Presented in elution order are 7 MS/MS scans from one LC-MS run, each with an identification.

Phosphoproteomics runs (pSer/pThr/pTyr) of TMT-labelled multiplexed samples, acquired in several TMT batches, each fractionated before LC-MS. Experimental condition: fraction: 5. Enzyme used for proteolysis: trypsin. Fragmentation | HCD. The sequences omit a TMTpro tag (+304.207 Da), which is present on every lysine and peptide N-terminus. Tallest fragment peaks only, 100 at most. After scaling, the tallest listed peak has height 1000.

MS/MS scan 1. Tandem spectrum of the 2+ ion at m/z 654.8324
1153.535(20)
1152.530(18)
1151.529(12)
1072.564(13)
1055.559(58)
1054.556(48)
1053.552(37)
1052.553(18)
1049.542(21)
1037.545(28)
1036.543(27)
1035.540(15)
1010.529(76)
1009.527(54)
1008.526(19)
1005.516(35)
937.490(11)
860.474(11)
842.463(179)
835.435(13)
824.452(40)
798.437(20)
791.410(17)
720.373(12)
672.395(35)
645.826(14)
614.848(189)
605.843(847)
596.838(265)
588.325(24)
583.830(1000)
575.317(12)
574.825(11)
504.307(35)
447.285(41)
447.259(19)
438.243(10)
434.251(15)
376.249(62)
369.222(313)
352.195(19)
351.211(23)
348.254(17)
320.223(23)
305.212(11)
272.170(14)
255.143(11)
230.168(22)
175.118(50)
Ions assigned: y1 +R = 175.118; y2 +P = 272.170; y3 +P = 369.222; b1 +A = 376.249; b2 +A = 447.285; b3 +G = 504.307; b5 +PA = 672.395; y2-NH3 = 255.143; y3-H2O = 351.211; y3-NH3 = 352.195; y4-H3PO4 = 438.243; y9-H3PO4 = 835.435; b7-H3PO4 = 842.463; a1 = 348.254; parent-H3PO4²⁺ = 605.843; parent-H2O²⁺ = 645.826; cleaved tag = 305.212
Peptide: AAGPATS[Phospho]PPR, very strong, 98%
Measured neutral mass: 1307.650 Da
Residues whose order the peaks leave open: P4-A5, T6-S7

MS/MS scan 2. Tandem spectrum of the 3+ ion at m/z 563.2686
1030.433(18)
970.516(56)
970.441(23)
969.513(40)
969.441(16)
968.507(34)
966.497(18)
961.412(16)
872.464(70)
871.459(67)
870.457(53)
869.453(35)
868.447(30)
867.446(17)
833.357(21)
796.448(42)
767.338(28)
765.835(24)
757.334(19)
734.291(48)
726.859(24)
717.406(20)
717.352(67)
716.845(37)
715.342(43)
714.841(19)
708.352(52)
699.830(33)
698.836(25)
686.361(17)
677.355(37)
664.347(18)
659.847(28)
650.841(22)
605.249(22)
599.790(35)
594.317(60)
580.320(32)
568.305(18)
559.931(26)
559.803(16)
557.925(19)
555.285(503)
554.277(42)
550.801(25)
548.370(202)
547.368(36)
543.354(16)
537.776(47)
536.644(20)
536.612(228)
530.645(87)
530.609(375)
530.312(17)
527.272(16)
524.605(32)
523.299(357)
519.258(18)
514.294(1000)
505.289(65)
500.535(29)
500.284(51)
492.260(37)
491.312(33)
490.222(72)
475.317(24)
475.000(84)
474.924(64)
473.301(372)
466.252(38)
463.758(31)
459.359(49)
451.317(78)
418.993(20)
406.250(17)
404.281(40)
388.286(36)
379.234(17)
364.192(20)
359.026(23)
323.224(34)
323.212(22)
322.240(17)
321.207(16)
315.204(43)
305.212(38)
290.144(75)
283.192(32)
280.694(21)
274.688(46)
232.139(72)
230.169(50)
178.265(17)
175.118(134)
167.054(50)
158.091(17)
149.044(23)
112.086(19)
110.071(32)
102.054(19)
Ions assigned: y1 +R = 175.118; y2 +D = 290.144; y4 +AE = 490.222; y5 +D = 605.249; y6 +E = 734.291; y7 +V = 833.357; y8 +Q = 961.412; b1 +V = 404.281; b2²⁺ +R = 280.694; b3²⁺ +S[Phospho] = 364.192; b7²⁺ = 599.790; b9²⁺ +AE = 699.830; b10²⁺ +D = 757.334; y1-NH3 = 158.091; y9-H3PO4 = 1030.433; b2-NH3 = 543.354; b3-H3PO4²⁺ = 315.204; b4-H3PO4²⁺ = 379.234; b7-H3PO4²⁺ = 550.801; b9-H3PO4²⁺ = 650.841; b10-H3PO4²⁺ = 708.352; parent-H3PO4³⁺ = 530.609; imm. E = 102.054; imm. R-NH3 = 112.086; cleaved tag = 305.212
Peptide: VRS[Phospho]QVEDAEDR, very strong, 99%
Measured neutral mass: 1686.784 Da
Residues whose order the peaks leave open: A8-E9

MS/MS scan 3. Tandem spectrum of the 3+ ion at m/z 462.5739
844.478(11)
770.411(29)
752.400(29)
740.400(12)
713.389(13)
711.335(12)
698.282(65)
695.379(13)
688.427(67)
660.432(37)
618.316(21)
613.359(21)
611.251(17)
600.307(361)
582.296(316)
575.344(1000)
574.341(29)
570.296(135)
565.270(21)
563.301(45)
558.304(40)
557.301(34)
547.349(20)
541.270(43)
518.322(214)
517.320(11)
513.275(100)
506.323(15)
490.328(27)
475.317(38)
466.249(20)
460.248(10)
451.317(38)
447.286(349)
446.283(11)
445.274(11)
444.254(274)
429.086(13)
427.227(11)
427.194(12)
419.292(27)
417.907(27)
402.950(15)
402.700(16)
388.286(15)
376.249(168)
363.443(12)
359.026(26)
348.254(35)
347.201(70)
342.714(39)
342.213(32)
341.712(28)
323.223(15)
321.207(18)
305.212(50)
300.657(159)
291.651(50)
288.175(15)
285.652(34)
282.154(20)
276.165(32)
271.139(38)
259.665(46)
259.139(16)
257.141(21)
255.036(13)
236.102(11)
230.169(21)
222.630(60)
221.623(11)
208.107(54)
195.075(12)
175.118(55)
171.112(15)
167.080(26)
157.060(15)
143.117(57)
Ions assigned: y1 +R = 175.118; y2 +T = 276.165; y3 +A = 347.201; y4 +P = 444.254; y4²⁺ = 222.630; y5 +S[Phospho] = 611.251; y6 +S = 698.282; b1 +A = 376.249; b2 +A = 447.286; b3 +A = 518.322; b4 +G = 575.344; b5 +I = 688.427; y2-NH3 = 259.139; y4-NH3 = 427.227; y5-H3PO4 = 513.275; y5-H3PO4²⁺ = 257.141; y6-H3PO4 = 600.307; y6-H3PO4²⁺ = 300.657; y7-H3PO4 = 713.389; y8-H3PO4 = 770.411; b7-H3PO4 = 844.478; a1 = 348.254; a2 = 419.292; a3 = 490.328; a4 = 547.349; a5 = 660.432; internal-GI-CO = 143.117; internal-GI = 171.112; internal-SS[Phospho] = 255.036; cleaved tag = 305.212
Peptide: AAAGISS[Phospho]PATR, very strong, 99%
Measured neutral mass: 1384.700 Da
Residues whose order the peaks leave open: none

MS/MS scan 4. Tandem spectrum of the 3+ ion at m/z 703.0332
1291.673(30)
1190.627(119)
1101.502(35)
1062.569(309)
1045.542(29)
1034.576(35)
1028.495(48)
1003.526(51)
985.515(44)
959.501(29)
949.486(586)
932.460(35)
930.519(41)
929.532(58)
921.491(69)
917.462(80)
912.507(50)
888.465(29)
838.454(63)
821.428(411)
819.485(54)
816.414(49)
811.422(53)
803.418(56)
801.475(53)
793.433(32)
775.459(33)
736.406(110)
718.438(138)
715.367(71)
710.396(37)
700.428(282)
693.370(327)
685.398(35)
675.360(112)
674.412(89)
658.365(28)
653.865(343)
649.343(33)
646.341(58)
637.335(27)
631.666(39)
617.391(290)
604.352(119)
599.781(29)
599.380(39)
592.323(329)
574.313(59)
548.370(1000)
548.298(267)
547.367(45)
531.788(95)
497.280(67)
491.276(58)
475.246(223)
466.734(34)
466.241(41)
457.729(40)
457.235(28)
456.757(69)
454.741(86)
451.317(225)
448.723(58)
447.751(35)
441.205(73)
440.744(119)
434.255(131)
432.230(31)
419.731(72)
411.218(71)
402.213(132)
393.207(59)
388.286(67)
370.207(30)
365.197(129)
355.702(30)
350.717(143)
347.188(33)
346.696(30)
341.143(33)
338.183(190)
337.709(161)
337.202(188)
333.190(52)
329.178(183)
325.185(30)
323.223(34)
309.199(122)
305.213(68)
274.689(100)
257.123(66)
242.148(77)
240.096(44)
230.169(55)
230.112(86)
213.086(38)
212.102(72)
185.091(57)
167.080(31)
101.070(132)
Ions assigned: y1 +K = 451.317; y2 +P = 548.370; y2²⁺ = 274.689; y3 +S[Phospho] = 715.367; y4 +T = 816.414; y5 +T = 917.462; b1 +E = 434.255; b2 +G = 491.276; b3 +T = 592.323; b4 +T = 693.370; b5 +Q = 821.428; b6 +Q = 949.486; b7 +L = 1062.569; b8 +Q = 1190.627; b9 +T = 1291.673; y3-H3PO4 = 617.391; y3-H3PO4²⁺ = 309.199; y4-H3PO4 = 718.438; y5-H3PO4 = 819.485; y6-NH3 = 1028.495; b3-H2O = 574.313; b4-H2O = 675.360; b5-H2O = 803.418; b6-NH3 = 932.460; b7-NH3 = 1045.542; a5 = 793.433; a6 = 921.491; a7 = 1034.576; internal-TQ-H2O = 212.102; internal-TQ = 230.112; internal-QL = 242.148; internal-QQ = 257.123; internal-QQL = 370.207; imm. Q = 101.070; cleaved tag = 305.213
Peptide: EGTTQQLQTTS[Phospho]PK, very strong, 99%
Measured neutral mass: 2106.078 Da
Residues whose order the peaks leave open: none

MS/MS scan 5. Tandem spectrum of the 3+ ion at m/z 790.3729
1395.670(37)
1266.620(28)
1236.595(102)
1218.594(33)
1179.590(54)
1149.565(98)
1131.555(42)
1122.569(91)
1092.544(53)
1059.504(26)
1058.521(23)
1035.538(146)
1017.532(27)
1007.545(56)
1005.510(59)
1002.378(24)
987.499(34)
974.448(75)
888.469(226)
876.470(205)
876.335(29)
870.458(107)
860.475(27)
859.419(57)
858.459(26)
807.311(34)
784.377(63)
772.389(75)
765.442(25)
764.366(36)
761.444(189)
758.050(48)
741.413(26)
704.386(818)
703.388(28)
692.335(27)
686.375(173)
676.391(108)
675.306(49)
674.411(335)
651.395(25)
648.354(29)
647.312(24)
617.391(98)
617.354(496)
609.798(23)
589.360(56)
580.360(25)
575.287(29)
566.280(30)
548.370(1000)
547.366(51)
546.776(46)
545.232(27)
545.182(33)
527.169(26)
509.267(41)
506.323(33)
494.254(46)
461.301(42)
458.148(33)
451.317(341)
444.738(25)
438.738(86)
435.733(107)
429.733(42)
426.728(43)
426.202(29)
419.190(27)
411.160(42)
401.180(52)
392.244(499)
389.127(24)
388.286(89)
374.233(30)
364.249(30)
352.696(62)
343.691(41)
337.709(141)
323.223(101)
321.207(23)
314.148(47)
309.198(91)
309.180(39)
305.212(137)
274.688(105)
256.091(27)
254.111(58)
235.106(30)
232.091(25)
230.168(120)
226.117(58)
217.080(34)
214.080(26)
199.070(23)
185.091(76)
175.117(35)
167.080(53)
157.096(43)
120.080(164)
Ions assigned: y1 +K = 451.317; y2 +P = 548.370; y2²⁺ = 274.688; y4 +GS[Phospho] = 772.389; y5 +S = 859.419; y6 +D = 974.448; b1 +S = 392.244; b3 +PQ = 617.354; b4 +S = 704.386; b6 +PS = 888.469; b7 +F = 1035.538; b8 +S = 1122.569; b9 +G = 1179.590; b10 +S = 1266.620; b11 +E = 1395.670; y3-H3PO4 = 617.391; y3-H3PO4²⁺ = 309.198; y4-H3PO4 = 674.411; y4-H3PO4²⁺ = 337.709; y5-H3PO4 = 761.444; y6-H3PO4 = 876.470; y6-H3PO4²⁺ = 438.738; y7-H3PO4 = 1005.510; y8-H3PO4 = 1092.544; y8-H3PO4²⁺ = 546.776; y9-H3PO4 = 1149.565; y9-H3PO4²⁺ = 575.287; y10-H3PO4 = 1236.595; y11-H3PO4²⁺ = 692.335; b4-H2O = 686.375; b6-H2O = 870.458; b7-H2O = 1017.532; a1 = 364.249; a2 = 461.301; a3 = 589.360; a4 = 676.391; a6 = 860.475; a7 = 1007.545; internal-SP-CO = 157.096; internal-SP-H2O = 167.080; internal-SP = 185.091; internal-SE-H2O = 199.070; internal-SGS-H2O = 214.080; internal-SE = 217.080; internal-PQ = 226.117; internal-SGS = 232.091; internal-SF = 235.106; internal-GSED = 389.127; internal-SPSF = 419.190; imm. F = 120.080; cleaved tag = 305.212
Peptide: SPQSPSFSGSEDSGS[Phospho]PK, very strong, 99%
Measured neutral mass: 2368.097 Da
Residues whose order the peaks leave open: P2-Q3, P5-S6, G14-S15

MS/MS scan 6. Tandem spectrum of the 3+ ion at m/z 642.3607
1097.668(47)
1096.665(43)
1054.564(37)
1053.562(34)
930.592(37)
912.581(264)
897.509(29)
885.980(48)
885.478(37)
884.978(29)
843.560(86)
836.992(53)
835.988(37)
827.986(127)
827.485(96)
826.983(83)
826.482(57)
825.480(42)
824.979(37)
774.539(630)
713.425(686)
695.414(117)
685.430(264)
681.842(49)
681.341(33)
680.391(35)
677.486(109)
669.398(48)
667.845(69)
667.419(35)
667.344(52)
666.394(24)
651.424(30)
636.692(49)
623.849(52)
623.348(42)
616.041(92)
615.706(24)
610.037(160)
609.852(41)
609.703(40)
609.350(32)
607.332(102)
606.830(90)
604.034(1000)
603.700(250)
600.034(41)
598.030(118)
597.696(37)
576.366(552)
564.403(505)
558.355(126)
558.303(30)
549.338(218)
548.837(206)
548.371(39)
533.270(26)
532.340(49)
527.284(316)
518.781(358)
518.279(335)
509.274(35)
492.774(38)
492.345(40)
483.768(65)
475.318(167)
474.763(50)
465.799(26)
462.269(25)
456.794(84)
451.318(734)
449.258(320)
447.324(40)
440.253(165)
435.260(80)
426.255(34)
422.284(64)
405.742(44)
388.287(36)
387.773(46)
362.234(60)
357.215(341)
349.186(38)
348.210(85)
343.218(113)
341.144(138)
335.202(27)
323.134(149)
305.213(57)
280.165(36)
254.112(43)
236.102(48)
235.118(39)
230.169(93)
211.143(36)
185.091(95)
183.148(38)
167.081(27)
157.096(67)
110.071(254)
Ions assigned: y1 +K = 451.318; y2 +L = 564.403; y3 +L = 677.486; y4 +P = 774.539; y4²⁺ = 387.773; y7²⁺ +SSS[Phospho] = 558.303; y8²⁺ +P = 606.830; b1 +G = 362.234; b2 +L = 475.318; b3 +T = 576.366; b4 +H = 713.425; b4²⁺ = 357.215; b5²⁺ +P = 405.742; b6 +S = 897.509; b6²⁺ = 449.258; b7²⁺ +S = 492.774; b10²⁺ +S[Phospho]PL = 681.341; y5-H3PO4 = 843.560; y5-H3PO4²⁺ = 422.284; y5-H2O²⁺ = 462.269; y6-H3PO4 = 930.592; y6-H3PO4²⁺ = 465.799; b3-H2O = 558.355; b4-H2O = 695.414; b4-H2O²⁺ = 348.210; b6-H2O²⁺ = 440.253; b7-H2O²⁺ = 483.768; b8-H3PO4 = 1053.562; b8-H3PO4²⁺ = 527.284; a2 = 447.324; a3 = 548.371; a4 = 685.430; parent-H3PO4³⁺ = 609.703; internal-PS-CO = 157.096; internal-PS-H2O = 167.081; internal-PL-CO = 183.148; internal-PS = 185.091; internal-PL = 211.143; internal-HP = 235.118; imm. H = 110.071; cleaved tag = 305.213; y8²⁺ iso1 = 607.332; b10²⁺ iso1 = 681.842; b8-H3PO4 iso1 = 1054.564
Peptide: GLTHPSSS[Phospho]PLLK, strong, 95%
Measured neutral mass: 1924.060 Da
Residues whose order the peaks leave open: none

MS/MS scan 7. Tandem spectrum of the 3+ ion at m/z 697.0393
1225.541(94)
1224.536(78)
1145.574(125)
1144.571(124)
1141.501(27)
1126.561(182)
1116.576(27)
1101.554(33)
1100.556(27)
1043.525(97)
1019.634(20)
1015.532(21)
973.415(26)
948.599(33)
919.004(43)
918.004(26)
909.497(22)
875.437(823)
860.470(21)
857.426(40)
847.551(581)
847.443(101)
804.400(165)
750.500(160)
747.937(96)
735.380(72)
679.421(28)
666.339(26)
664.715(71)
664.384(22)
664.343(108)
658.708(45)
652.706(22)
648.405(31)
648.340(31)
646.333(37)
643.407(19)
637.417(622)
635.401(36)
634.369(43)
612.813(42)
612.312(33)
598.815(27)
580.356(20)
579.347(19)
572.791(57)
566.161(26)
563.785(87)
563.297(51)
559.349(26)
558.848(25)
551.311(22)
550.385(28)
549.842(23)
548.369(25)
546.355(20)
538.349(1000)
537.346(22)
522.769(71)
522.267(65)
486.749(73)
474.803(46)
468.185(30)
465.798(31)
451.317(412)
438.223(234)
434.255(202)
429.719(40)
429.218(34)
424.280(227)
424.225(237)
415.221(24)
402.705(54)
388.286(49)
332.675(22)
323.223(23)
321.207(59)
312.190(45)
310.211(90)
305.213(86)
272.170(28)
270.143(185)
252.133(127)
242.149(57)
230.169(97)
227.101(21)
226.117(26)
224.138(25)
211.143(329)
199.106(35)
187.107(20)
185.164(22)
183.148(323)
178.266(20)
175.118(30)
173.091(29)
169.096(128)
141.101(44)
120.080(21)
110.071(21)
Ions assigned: y1 +K = 451.317; y2 +S = 538.349; y3 +V = 637.417; y4 +L = 750.500; y5 +P = 847.551; y5²⁺ = 424.280; y6 +T = 948.599; y6²⁺ = 474.803; y7 +A = 1019.634; y8²⁺ +P = 558.848; b1 +E = 434.255; b2 +Q[Deamidated] = 563.297; b6 = 973.415; b8 +PA = 1141.501; y3-H2O²⁺ = 310.211; y6-H2O²⁺ = 465.798; y8-H2O²⁺ = 549.842; b3-H3PO4 = 646.333; b5-H3PO4 = 804.400; b6-H3PO4 = 875.437; b8-H3PO4 = 1043.525; b9-H3PO4 = 1144.571; b9-H2O = 1224.536; parent-H3PO4³⁺ = 664.384; internal-AP-CO = 141.101; internal-AP = 169.096; internal-AT = 173.091; internal-PL-CO = 183.148; internal-VS = 187.107; internal-TP = 199.106; internal-PL = 211.143; internal-PAT-H2O = 252.133; internal-PAT = 270.143; internal-TPL = 312.190; internal-PATPLV = 579.347; cleaved tag = 305.213; y8²⁺ iso1 = 559.349; b9-H3PO4 iso1 = 1145.574; b9-H2O iso1 = 1225.541
Peptide: EQ[Deamidated]T[Phospho]ASAPATPLVSK, strong, 85%
Measured neutral mass: 2088.096 Da
Residues whose order the peaks leave open: T3-A6